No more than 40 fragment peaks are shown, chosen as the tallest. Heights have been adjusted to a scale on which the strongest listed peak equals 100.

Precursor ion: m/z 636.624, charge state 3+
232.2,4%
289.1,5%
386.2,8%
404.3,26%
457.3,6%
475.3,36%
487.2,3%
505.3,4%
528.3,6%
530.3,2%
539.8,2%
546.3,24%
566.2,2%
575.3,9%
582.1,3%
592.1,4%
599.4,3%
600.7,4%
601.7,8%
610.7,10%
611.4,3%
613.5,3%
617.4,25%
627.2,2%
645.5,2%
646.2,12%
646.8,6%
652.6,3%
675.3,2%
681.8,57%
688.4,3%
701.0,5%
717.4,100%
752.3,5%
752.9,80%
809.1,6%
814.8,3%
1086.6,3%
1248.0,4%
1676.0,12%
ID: no confident match

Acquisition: Species of origin: Trichonephila clavipes. Dragline silk proteins analysed by LC-MS/MS on an LTQ Orbitrap. Protease used: trypsin. Instrument | LTQ Orbitrap. MS2 resolution: low (0.5 m/z tolerance).